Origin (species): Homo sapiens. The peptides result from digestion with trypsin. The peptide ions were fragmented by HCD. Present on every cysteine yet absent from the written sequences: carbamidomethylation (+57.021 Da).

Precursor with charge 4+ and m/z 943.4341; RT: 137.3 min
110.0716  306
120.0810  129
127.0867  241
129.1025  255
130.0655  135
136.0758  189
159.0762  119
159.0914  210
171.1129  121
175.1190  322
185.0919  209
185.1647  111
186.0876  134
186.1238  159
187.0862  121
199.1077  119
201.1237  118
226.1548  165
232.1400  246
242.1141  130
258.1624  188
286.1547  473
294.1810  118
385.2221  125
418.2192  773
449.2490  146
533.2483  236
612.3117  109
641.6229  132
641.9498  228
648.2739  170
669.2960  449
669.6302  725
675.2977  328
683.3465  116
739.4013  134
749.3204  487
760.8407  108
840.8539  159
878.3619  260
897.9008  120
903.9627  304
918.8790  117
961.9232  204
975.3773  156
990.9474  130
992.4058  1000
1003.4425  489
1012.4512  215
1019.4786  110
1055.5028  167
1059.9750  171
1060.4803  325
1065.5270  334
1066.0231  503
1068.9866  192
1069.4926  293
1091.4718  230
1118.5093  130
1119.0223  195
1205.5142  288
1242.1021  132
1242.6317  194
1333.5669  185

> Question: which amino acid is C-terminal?
The residue is arginine (R).

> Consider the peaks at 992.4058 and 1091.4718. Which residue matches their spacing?
Subtraction gives 99.0660, which matches the residue mass of valine (V) (99.0684).

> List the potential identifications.
1. TPLHYAAANCHFHCIETLVTTGANVNETDDWGR [99%]

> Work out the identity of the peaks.
imm(H) 110.0716 | imm(F) 120.0810 | imm(Y) 136.0758 | internal TG 159.0762 | imm(W) 159.0914 | a_2 171.1129 | y_1 175.1190 | internal AN 186.0876 | b_2 199.1077 | internal VT 201.1237 | y_2 232.1400 | b_3-H2O 294.1810 | y_3 418.2192 | b_4 449.2490 | y_4 533.2483 | b_5 612.3117 | b_16+++ 641.6229 | y_5 648.2739 | b_17+++ 675.2977 | b_6 683.3465 | y_6 749.3204 | b_13++ 760.8407 | b_14++ 840.8539 | y_7 878.3619 | b_16++ 961.9232 | y_8-NH3 975.3773 | y_8 992.4058 | b_17-H2O++ 1003.4425 | b_17++ 1012.4512 | b_18-H2O++ 1059.9750 | b_18-NH3++ 1060.4803 | b_18++ 1068.9866 | b_18++ M+1 1069.4926 | y_9 1091.4718 | b_19++ 1118.5093 | y_10 1205.5142 | y_12 1333.5669

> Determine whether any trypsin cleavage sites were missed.
No missed sites.